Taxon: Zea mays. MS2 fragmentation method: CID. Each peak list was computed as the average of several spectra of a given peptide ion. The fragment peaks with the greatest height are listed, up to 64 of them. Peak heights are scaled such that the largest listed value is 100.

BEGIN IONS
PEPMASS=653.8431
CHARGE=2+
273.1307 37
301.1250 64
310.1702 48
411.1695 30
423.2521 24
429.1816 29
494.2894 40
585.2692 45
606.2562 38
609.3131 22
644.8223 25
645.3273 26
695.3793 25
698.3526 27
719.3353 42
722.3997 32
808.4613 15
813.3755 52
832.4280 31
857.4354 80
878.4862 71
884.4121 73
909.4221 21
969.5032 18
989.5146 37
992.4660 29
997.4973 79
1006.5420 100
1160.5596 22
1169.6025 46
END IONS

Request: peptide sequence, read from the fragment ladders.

A neutral mass of 1305.672 Da follows from the precursor at m/z 653.8431 with charge 2+.

The y ladder begins at 19.018 (water plus a proton) and is read from the C-terminus:
y2 310.1702: +291.1524 = a gap that may be K + Y (this step gives no order)
y3 423.2521: +113.0819 = L/I
y4 494.2894: +71.0373 = A
y5 609.3131: +115.0237 = D
y6 722.3997: +113.0866 = L/I
y(n) 878.4862: +156.0865 = a gap that may be R, or G + V (this step gives no order)
y(n) 1006.5420: +128.0558 = Q
y(n) 1169.6025: +163.0605 = Y
Interval from the last y ion to the full peptide (MH+): 137.08 = H

b series read N-terminus first; origin at a proton (1.007):
b2 301.1250: +300.1177 = a gap that may be H + Y, or N + W (this step gives no order)
b3 429.1816: +128.0566 = Q
b(n) 585.2692: +156.0876 = a gap that may be R, or G + V (this step gives no order)
b(n) 698.3526: +113.0834 = L/I
b(n) 813.3755: +115.0229 = D
b(n) 884.4121: +71.0366 = A
b(n) 997.4973: +113.0852 = L/I
b(n) 1160.5596: +163.0623 = Y
Delta (MH+ - H2O - last b): 128.11 = K

Putting the steps together: HYQ<gap 156.0876>LDALYK. This is not a full sequence. Each L may be isoleucine.

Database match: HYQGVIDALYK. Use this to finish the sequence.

- GV: calculated 156.090, observed 156.0876
Its calculated mass is 1305.672 Da, and the precursor gives 1305.672.

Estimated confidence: 0.99
Peak assignments:
ion	m/z
y2	310.1702
y3	423.2521
y4	494.2894
y5	609.3131
y6	722.3997
y8	878.4862
y9	1006.5420
y10	1169.6025
b2	301.1250
b3	429.1816
b5	585.2692
b6	698.3526
b7	813.3755
b8	884.4121
b9	997.4973
b10	1160.5596
y9-NH3	989.5146
b3-H2O	411.1695
a2	273.1307
a9	969.5032
prec-H2O 2+	644.8223
prec-H2O 2+ 13C	645.3273